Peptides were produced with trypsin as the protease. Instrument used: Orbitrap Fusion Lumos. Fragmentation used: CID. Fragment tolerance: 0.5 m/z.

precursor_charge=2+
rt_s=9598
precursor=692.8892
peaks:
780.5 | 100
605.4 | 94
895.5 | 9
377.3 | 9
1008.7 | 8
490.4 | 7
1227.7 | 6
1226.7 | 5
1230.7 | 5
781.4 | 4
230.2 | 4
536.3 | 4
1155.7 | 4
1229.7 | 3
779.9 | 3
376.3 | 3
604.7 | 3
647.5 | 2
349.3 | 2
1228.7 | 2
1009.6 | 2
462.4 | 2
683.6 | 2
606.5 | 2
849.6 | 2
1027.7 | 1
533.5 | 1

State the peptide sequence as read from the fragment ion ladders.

With a charge of 2+, the precursor at m/z 692.8892 amounts to 1383.764 Da as a neutral molecule.

y series, C-terminal residue first, counted from water plus a proton (19.018):
y1 376.3: +357.3 = K(+229.16)
y2 536.3: +160.0 = C(+57.02)
y4 780.5: +244.2 = a gap consistent with D + E, or F + P, or L/I + M, or M(+15.99) + P
y5 895.5: +115.0 = D
y6 1008.7: +113.2 = L/I
Gap from the last y ion to MH+: 376.1 = F with the terminal +229.16

The b ladder begins at 1.007 (a proton) and is read from the N-terminus:
b1 377.3: +376.3 = F with the terminal +229.16
b2 490.4: +113.1 = L/I
b3 605.4: +115.0 = D
b5 849.6: +244.2 = a gap consistent with D + E, or F + P, or L/I + M, or M(+15.99) + P
b6 1009.6: +160.0 = C(+57.02)
Delta mass, final b ion to full peptide (MH+ minus water): 357.2 = K(+229.16)

So far the sequence reads [TMT6plex]-FLD(244.2 Da)C[Carbamidomethyl]K[TMT6plex], with masses in place of the unread parts. Mass does not tell L from I, so L stands for either.

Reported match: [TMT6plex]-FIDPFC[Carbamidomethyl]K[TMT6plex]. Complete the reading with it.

PF accounts for the 244.2 gap (calc. 244.121).
Whole peptide: calculated 1383.763 Da, measured 1383.764.

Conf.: near certain
Ion assignments: 349.3 = a1; 376.3 = y1; 377.3 = b1; 462.4 = a2; 490.4 = b2; 536.3 = y2; 605.4 = b3; 606.5 = b3 isotope; 780.5 = y4; 781.4 = y4 isotope; 849.6 = b5; 895.5 = y5; 1008.7 = y6; 1009.6 = b6